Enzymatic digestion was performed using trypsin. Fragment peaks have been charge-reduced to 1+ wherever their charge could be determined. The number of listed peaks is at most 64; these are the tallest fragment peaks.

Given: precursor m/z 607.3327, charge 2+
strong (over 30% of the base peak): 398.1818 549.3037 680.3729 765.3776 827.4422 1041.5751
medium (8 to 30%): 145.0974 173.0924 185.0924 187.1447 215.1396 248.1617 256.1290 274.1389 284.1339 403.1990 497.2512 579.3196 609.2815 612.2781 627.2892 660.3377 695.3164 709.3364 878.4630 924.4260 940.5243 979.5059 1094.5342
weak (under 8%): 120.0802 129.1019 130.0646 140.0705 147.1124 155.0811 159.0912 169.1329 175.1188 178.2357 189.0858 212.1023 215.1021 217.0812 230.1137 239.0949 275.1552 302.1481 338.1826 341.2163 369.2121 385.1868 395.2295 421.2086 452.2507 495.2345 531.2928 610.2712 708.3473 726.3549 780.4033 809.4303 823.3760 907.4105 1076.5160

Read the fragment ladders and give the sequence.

Charge 2+ and m/z 607.3327 put the neutral mass of the precursor at 1212.651 Da.

Starting from water plus a proton (19.018), the y series reads from the C-terminus:
y1 175.1188: +156.1010 = R
y2 338.1826: +163.0638 = Y
y4 579.3196: +241.1370 = perhaps L/I + Q (order unknown)
y5 680.3729: +101.0533 = T
y6 827.4422: +147.0693 = F
y7 940.5243: +113.0821 = L/I
y8 1041.5751: +101.0508 = T
MH+ - last y ion: 172.08 = perhaps A + T (order unknown)

We read the b series from the N-terminus, starting from a proton (1.007):
b2 173.0924: +172.0851 = perhaps A + T (order unknown)
b3 274.1389: +101.0465 = T

Combined: {172.0851}TLFT{241.1370}YR. These steps give only the mass of each gap. Each L may be isoleucine.

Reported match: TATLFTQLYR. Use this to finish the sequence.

172.0851 = TA (calculated 172.085)
241.1370 = QL (calculated 241.143)
The peptide's calculated mass is 1212.650 Da.

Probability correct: 99%
Peak identities:
* 827.4422 = y6
* 1041.5751 = y8
* 680.3729 = y5
* 940.5243 = y7
* 173.0924 = b2
* 145.0974 = a2
* 256.1290 = b3-H2O
* 274.1389 = b3
* 579.3196 = y4
* 120.0802 = imm(F)
* 175.1188 = y1
* 809.4303 = y6-H2O
* 338.1826 = y2
* 155.0811 = b2-H2O
* 369.2121 = b4-H2O